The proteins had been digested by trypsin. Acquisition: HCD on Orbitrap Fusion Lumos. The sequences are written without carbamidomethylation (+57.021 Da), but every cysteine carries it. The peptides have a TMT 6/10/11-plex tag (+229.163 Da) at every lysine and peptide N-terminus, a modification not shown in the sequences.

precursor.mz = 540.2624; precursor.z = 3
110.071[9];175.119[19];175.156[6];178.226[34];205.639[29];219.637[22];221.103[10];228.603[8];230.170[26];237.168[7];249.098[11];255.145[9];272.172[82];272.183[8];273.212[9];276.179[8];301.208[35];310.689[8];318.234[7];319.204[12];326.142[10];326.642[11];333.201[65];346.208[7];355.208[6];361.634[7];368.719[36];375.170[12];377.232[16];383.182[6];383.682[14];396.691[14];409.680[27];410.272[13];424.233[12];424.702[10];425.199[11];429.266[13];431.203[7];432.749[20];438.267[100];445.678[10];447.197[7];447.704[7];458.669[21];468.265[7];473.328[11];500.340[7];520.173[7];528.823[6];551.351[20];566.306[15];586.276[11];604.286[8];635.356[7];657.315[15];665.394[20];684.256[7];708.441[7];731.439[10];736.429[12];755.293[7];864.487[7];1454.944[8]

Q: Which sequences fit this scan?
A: AHLNAQAACT[Phospho]PR (confident, 99%)

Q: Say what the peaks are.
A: b2 438.267, y2 272.172, b4++ 333.201, b5++ 368.719, b1 301.208, tag ion 230.170, b2++ 219.637, b4 665.394, b3 551.351, b6++ 432.749, y1 175.119, y6-H3PO4 657.315, a2 410.272, b5 736.429, b6-NH3++ 424.233, y5-H3PO4 586.276, Imm-H 110.071, a1 273.212, y2-NH3 255.145, b3++ 276.179, y6 755.293, y5 684.256, b6 864.487, a5 708.441, b7++ 468.265, y3-H3PO4 355.208

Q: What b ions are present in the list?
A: b1, b2, b3, b4, b5, b6 and b7.

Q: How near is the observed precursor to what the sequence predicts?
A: The computed m/z is 540.2623; the error is therefore +0.2 ppm.

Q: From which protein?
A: Nestin (Nes, Q6P5H2), residues 149 to 160.

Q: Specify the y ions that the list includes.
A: y1, y2, y5 and y6.